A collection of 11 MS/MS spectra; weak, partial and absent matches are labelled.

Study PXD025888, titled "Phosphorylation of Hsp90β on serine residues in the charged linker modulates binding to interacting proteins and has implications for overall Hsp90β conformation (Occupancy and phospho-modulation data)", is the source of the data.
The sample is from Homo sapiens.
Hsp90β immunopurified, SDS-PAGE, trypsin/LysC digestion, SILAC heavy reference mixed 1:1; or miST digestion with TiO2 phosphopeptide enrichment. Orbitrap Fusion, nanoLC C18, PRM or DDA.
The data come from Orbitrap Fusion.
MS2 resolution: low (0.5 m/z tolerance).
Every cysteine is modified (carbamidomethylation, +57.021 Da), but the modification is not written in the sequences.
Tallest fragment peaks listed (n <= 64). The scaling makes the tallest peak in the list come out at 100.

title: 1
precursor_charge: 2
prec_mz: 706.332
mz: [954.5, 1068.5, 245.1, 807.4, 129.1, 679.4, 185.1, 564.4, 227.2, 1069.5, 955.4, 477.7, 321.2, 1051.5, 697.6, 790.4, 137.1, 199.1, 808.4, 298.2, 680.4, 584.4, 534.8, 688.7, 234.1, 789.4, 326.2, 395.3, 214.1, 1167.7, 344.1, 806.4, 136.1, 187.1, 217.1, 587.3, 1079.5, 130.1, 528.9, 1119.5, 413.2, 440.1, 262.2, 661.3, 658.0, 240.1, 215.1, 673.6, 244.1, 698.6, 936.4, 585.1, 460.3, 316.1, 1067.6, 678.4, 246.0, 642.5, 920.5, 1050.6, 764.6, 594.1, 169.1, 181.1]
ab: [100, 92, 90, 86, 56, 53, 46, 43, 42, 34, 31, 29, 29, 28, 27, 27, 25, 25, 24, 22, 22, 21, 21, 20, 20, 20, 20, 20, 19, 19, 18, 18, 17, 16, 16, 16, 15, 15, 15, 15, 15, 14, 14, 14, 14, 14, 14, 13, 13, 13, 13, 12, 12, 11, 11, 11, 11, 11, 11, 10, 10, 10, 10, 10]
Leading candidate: EDVNFQDNEK(+8)R(+10)
Match probability: 0.99
Competing matches: none in contention
PTMs: a heavy SILAC label on K10 and a heavy SILAC label on R11; Protein's organism: Homo sapiens; Precursor neutral mass: 1410.649 Da
Peak assignments: [(185.1, "y(1)"), (217.1, "a(2)"), (227.2, "b(2)-H2O"), (245.1, "b(2)"), (316.1, "a(3)"), (321.2, "y(2)"), (326.2, "b(3)-H2O"), (344.1, "b(3)"), (440.1, "b(4)-H2O"), (477.7, "y(7)++"), (534.8, "y(8)++"), (564.4, "y(4)"), (584.4, "y(9)++"), (587.3, "b(5)-H2O"), (661.3, "y(5)-H2O"), (679.4, "y(5)"), (680.4, "y(5) M+1"), (697.6, "precursor-H2O++"), (789.4, "y(6)-H2O"), (790.4, "y(6)-NH3"), (807.4, "y(6)"), (808.4, "y(6) M+1"), (954.5, "y(7)"), (955.4, "y(7) M+1"), (1051.5, "y(8)-NH3"), (1068.5, "y(8)"), (1069.5, "y(8) M+1"), (1167.7, "y(9)")]

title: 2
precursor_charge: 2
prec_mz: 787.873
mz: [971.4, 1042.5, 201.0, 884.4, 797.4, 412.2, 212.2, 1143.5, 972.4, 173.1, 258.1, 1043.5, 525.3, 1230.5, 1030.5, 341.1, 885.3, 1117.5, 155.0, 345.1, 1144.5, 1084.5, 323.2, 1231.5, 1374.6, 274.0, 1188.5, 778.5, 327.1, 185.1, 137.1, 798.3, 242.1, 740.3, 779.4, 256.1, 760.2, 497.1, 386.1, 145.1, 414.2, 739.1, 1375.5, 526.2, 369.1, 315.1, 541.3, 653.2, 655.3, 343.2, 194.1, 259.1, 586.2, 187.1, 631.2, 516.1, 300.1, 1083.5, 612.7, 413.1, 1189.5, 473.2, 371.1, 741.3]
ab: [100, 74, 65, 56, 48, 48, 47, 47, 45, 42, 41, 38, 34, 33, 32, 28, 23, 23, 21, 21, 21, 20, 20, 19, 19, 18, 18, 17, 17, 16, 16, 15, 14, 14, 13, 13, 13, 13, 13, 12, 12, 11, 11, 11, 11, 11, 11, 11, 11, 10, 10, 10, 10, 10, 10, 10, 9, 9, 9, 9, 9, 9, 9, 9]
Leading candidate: AEGSSTASSGSQLAEGK(+8)
Match probability: 0.99
Competing matches: none in contention
PTMs: a heavy SILAC label on K17; Protein's organism: Homo sapiens; Precursor neutral mass: 1573.731 Da
Peak assignments: [(137.1, "y(1)-H2O"), (155.0, "y(1)"), (173.1, "a(2)"), (194.1, "y(2)-H2O"), (201.0, "b(2)"), (212.2, "y(2)"), (258.1, "b(3)"), (323.2, "y(3)-H2O"), (327.1, "b(4)-H2O"), (341.1, "y(3)"), (345.1, "b(4)"), (412.2, "y(4)"), (413.1, "y(4) M+1"), (414.2, "b(5)-H2O"), (525.3, "y(5)"), (526.2, "y(5) M+1"), (586.2, "b(7)-H2O"), (653.2, "y(6)"), (740.3, "y(7)"), (760.2, "b(9)-H2O"), (797.4, "y(8)"), (798.3, "y(8) M+1"), (884.4, "y(9)"), (885.3, "y(9) M+1"), (971.4, "y(10)"), (972.4, "y(10) M+1"), (1042.5, "y(11)"), (1043.5, "y(11) M+1"), (1143.5, "y(12)"), (1144.5, "y(12) M+1"), (1230.5, "y(13)"), (1231.5, "y(13) M+1"), (1374.6, "y(15)"), (1375.5, "y(15) M+1")]

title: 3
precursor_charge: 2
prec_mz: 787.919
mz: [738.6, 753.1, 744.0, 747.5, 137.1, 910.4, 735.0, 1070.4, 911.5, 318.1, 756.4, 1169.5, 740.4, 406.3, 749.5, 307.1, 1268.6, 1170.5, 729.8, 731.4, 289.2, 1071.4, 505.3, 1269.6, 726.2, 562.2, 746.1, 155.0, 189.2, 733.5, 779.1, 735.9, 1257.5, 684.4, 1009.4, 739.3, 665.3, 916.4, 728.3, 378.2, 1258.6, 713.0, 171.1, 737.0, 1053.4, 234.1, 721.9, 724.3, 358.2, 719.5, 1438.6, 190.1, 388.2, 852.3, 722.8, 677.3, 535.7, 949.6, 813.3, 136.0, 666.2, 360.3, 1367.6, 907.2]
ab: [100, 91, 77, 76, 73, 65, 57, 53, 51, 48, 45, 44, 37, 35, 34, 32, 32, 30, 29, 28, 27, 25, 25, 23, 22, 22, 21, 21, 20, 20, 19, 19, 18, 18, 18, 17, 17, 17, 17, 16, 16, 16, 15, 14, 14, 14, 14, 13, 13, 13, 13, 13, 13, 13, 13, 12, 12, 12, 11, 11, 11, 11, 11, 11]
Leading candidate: K(+8)AVVVCPK(+8)DEDYK(+8)
Match probability: 0.99
Competing matches: none in contention
PTMs: a heavy SILAC label on K1, a heavy SILAC label on K8 and a heavy SILAC label on K13; Protein's organism: Homo sapiens; Precursor neutral mass: 1573.823 Da
Peak assignments: [(136.0, "Imm-Y"), (137.1, "y(1)-H2O"), (155.0, "y(1)"), (289.2, "b(3)-H2O"), (307.1, "b(3)"), (318.1, "y(2)"), (378.2, "a(4)"), (388.2, "b(4)-H2O"), (406.3, "b(4)"), (505.3, "b(5)"), (535.7, "y(8)++"), (562.2, "y(4)"), (665.3, "b(6)"), (677.3, "y(5)"), (684.4, "y(11)++"), (779.1, "precursor-H2O++"), (813.3, "y(6)"), (910.4, "y(7)"), (1053.4, "y(8)-NH3"), (1070.4, "y(8)"), (1071.4, "y(8) M+1"), (1169.5, "y(9)"), (1170.5, "y(9) M+1"), (1257.5, "b(11)"), (1258.6, "b(11) M+1"), (1268.6, "y(10)"), (1269.6, "y(10) M+1"), (1367.6, "y(11)"), (1438.6, "y(12)")]

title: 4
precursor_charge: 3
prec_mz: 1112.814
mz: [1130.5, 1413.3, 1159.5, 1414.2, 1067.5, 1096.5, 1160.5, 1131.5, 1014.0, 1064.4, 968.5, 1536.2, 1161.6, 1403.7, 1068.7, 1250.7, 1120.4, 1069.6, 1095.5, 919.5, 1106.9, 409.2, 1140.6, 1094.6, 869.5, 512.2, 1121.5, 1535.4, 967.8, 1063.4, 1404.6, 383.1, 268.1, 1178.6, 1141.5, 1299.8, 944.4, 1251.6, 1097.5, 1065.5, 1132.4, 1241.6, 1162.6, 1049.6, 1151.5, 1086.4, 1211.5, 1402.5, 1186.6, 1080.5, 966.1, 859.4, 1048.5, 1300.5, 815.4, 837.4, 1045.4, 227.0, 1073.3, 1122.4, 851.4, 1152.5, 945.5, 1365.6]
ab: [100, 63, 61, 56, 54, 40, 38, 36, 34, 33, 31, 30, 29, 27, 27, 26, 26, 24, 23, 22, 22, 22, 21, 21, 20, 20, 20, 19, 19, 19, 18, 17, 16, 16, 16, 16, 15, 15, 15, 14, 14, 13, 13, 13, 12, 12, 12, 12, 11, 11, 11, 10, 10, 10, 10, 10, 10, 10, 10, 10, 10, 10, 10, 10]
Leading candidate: unidentified
Precursor neutral mass: 3335.420 Da

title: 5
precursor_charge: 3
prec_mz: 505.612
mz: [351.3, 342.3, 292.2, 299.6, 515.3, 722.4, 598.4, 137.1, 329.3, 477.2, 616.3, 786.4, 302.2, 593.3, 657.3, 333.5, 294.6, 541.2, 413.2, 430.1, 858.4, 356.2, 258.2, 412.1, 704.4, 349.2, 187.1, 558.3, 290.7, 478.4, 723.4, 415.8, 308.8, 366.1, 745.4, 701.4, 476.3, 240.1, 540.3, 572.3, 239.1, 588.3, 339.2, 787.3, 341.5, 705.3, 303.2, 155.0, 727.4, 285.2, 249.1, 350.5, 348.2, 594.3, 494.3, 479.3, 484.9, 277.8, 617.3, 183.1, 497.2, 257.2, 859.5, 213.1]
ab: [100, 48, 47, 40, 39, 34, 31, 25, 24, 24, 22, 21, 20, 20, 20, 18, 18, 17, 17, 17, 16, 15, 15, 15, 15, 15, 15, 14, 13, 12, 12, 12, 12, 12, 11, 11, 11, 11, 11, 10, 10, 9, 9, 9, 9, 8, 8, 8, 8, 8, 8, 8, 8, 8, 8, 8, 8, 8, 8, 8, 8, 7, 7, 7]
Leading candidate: R(+10)K(+8)PDTIEVQQM(ox)K(+8)
Match probability: 0.99
Competing matches: none in contention
PTMs: a heavy SILAC label on R1, a heavy SILAC label on K2, oxidation on M11 and a heavy SILAC label on K12; Precursor neutral mass: 1513.814 Da
Peak assignments: [(137.1, "y(1)-H2O"), (155.0, "y(1)"), (258.2, "b(4)++"), (302.2, "y(2)"), (308.8, "b(5)++"), (329.3, "y(5)++"), (430.1, "y(3) or b(7)++"), (497.2, "b(4)-H2O"), (515.3, "b(4)"), (540.3, "y(4)-H2O"), (541.2, "y(4)-NH3"), (558.3, "y(4)"), (588.3, "a(5)"), (616.3, "b(5)"), (617.3, "b(5) M+1"), (657.3, "y(5)"), (786.4, "y(6)"), (787.3, "y(6) M+1"), (858.4, "b(7)"), (859.5, "b(7) M+1")]

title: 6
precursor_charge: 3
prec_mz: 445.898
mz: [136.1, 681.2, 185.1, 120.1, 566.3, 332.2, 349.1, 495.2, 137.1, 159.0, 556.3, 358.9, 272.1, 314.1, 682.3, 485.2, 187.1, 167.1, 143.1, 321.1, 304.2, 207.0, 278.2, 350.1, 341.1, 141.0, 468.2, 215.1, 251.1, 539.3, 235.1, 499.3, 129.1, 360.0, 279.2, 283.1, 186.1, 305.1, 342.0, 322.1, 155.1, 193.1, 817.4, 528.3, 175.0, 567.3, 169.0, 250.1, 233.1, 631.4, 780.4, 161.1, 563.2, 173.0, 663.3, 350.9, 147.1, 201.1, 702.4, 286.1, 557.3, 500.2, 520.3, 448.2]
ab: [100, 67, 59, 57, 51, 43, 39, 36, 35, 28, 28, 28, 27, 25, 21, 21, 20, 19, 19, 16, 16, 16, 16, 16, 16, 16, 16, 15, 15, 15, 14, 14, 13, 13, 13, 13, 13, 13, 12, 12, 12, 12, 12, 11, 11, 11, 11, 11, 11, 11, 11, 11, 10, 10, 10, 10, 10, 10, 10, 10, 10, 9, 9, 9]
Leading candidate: K(+8)ANYAVDAYFR(+10)
Match probability: 0.99
Competing matches: none in contention
PTMs: a heavy SILAC label on K1 and a heavy SILAC label on R11; Precursor neutral mass: 1334.672 Da
Peak assignments: [(120.1, "Imm-F"), (136.1, "Imm-Y"), (167.1, "y(1)-H2O or y(2)++"), (185.1, "y(1)"), (304.2, "b(3)-H2O"), (314.1, "y(2)-H2O"), (332.2, "y(2)"), (341.1, "y(5)++"), (468.2, "b(4)-NH3"), (485.2, "b(4)"), (495.2, "y(3)"), (556.3, "b(5)"), (557.3, "b(5) M+1"), (566.3, "y(4)"), (567.3, "y(4) M+1"), (681.2, "y(5)"), (682.3, "y(5) M+1"), (780.4, "y(6)")]

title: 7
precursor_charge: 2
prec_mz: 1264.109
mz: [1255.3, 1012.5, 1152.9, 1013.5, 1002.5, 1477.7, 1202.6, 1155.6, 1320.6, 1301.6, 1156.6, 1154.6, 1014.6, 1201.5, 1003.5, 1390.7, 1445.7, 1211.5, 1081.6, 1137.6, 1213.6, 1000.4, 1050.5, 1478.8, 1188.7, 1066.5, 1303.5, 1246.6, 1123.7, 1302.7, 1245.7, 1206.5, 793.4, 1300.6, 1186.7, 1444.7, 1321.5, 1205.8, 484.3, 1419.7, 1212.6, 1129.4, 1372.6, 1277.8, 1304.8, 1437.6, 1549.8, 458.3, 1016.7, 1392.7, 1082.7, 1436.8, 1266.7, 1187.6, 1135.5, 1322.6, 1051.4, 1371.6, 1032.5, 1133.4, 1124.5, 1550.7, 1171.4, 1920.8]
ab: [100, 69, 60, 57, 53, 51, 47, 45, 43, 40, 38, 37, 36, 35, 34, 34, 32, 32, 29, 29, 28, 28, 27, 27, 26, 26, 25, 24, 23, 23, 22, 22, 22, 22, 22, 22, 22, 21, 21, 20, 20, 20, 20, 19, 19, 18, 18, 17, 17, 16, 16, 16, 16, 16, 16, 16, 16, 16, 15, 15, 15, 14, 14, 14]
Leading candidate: unknown
Precursor neutral mass: 2526.203 Da

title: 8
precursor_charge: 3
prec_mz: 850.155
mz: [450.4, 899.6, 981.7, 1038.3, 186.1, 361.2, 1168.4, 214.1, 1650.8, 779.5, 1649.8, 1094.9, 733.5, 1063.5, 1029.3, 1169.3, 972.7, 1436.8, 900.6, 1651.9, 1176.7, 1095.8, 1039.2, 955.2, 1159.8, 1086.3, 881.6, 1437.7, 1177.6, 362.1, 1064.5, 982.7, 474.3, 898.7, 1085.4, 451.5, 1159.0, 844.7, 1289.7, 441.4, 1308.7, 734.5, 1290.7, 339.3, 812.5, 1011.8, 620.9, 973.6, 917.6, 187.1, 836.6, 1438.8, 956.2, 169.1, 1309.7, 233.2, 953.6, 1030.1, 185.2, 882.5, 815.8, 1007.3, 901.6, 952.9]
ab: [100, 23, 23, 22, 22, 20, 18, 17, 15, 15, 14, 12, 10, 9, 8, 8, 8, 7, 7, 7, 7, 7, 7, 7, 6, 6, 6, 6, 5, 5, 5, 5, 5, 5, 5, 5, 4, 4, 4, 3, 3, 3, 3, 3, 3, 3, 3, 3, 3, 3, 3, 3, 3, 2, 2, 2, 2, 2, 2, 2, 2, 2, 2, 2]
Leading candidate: not identified
Precursor neutral mass: 2547.443 Da

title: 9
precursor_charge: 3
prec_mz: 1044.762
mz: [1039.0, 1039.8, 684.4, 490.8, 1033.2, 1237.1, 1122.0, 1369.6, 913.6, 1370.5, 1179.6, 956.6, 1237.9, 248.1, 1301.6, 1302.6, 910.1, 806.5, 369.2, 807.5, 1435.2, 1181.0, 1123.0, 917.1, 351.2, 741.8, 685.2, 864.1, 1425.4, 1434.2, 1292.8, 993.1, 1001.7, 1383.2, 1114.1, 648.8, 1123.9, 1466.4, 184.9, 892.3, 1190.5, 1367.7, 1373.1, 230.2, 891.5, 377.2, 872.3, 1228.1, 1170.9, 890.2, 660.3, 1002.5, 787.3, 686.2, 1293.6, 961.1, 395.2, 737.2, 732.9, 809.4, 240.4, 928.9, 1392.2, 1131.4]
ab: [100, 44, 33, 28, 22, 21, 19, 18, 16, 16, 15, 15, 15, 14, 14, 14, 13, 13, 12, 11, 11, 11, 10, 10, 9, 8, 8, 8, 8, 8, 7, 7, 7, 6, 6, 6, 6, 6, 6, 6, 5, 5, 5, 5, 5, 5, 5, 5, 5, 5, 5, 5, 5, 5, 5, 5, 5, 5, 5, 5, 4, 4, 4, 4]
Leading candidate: EK(+8)EK(+8)EDDEEEEDEDASGGDQDQEER(+10)R(+10)
Match probability: 0.99
Competing matches: none in contention
PTMs: a heavy SILAC label on K2, a heavy SILAC label on K4, a heavy SILAC label on R25 and a heavy SILAC label on R26; Protein's organism: Homo sapiens; Precursor neutral mass: 3131.264 Da
Peak assignments: [(248.1, "b(2)-H2O"), (351.2, "y(2)"), (369.2, "y(5)++"), (377.2, "b(3)-H2O"), (395.2, "b(3)"), (490.8, "y(7)++"), (648.8, "y(11)++"), (660.3, "b(5)"), (684.4, "y(12)++"), (732.9, "y(13)-H2O++"), (737.2, "y(5)"), (741.8, "y(13)++"), (806.5, "y(14)++"), (864.1, "y(15)++"), (890.2, "b(7)"), (910.1, "b(15)-H2O++"), (913.6, "y(23)+++"), (956.6, "y(24)+++"), (993.1, "y(17)++"), (1039.0, "precursor-H2O+++"), (1122.0, "y(19)++"), (1131.4, "b(9)-NH3"), (1179.6, "y(20)++"), (1228.1, "y(21)-H2O++"), (1237.1, "y(21)++"), (1301.6, "y(22)++"), (1367.7, "y(12)"), (1369.6, "y(23)++"), (1434.2, "y(24)++")]

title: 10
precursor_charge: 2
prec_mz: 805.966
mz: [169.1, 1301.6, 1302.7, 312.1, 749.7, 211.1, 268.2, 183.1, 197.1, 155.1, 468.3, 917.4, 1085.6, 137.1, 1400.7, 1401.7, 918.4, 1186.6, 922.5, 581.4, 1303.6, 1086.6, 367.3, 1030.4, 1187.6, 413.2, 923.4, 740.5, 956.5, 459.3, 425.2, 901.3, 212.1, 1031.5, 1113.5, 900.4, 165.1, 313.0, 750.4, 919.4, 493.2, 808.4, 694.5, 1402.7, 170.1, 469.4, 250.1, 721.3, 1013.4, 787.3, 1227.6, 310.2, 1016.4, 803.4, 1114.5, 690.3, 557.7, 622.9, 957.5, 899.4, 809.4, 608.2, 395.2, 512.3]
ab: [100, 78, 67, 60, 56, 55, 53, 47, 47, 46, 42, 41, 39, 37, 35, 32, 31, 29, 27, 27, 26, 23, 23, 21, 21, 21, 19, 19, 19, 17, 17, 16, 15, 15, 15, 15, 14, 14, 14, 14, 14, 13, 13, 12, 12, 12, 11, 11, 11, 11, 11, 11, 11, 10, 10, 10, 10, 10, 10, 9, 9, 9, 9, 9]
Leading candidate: IPVDTYNNILTVLK(+8)
Match probability: 0.99
Competing matches: none in contention
PTMs: a heavy SILAC label on K14; Protein's organism: Homo sapiens; Precursor neutral mass: 1609.917 Da
Peak assignments: [(137.1, "y(1)-H2O"), (155.1, "y(1)"), (183.1, "a(2)"), (211.1, "b(2)"), (250.1, "y(2)-H2O"), (268.2, "y(2)"), (310.2, "b(3)"), (367.3, "y(3)"), (425.2, "b(4)"), (468.3, "y(4)"), (469.4, "y(4) M+1"), (581.4, "y(5)"), (694.5, "y(6)"), (740.5, "y(13)-H2O++"), (749.7, "y(13)++"), (803.4, "b(7)"), (808.4, "y(7)"), (899.4, "b(8)-H2O"), (900.4, "b(8)-NH3"), (917.4, "b(8)"), (922.5, "y(8)"), (923.4, "y(8) M+1"), (1013.4, "b(9)-NH3"), (1030.4, "b(9)"), (1031.5, "b(9) M+1"), (1085.6, "y(9)"), (1086.6, "y(9) M+1"), (1186.6, "y(10)"), (1187.6, "y(10) M+1"), (1227.6, "b(11)-NH3"), (1301.6, "y(11)"), (1302.7, "y(11) M+1"), (1400.7, "y(12)"), (1401.7, "y(12) M+1")]

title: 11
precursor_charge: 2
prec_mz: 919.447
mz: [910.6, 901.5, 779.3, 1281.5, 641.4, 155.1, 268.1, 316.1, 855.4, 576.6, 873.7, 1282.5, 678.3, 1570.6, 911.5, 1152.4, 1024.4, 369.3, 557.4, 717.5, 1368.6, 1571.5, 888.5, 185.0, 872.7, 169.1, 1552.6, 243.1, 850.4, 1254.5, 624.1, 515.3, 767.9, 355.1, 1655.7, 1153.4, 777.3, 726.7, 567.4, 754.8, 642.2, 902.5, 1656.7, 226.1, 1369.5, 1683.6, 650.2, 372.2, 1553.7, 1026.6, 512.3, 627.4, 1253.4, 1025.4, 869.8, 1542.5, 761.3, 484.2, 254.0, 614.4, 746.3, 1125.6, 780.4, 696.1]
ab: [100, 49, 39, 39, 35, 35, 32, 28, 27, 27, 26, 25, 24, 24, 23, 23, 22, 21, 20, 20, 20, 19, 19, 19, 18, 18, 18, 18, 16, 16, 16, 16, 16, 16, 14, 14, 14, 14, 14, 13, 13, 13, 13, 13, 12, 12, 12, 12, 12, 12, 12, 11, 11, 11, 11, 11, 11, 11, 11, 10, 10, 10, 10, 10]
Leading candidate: R(+10)YGQYTMNQESTTIK(+8)
Match probability: 0.99
Competing matches: none in contention
PTMs: a heavy SILAC label on R1 and a heavy SILAC label on K15; Protein's organism: Homo sapiens; Precursor neutral mass: 1836.879 Da
Peak assignments: [(155.1, "y(1)"), (268.1, "y(2)"), (369.3, "y(3)"), (515.3, "b(4)"), (557.4, "y(5)"), (641.4, "b(10)++"), (678.3, "b(5)"), (754.8, "y(13)++"), (761.3, "b(6)-H2O"), (779.3, "b(6)"), (780.4, "b(6) M+1"), (910.6, "precursor-H2O++"), (1024.4, "b(8)"), (1025.4, "b(8) M+1"), (1152.4, "b(9)"), (1153.4, "b(9) M+1"), (1281.5, "b(10)"), (1282.5, "b(10) M+1"), (1368.6, "b(11)"), (1369.5, "b(11) M+1"), (1552.6, "b(13)-H2O"), (1553.7, "b(13)-H2O M+1"), (1570.6, "b(13)"), (1571.5, "b(13) M+1"), (1655.7, "a(14)"), (1683.6, "b(14)")]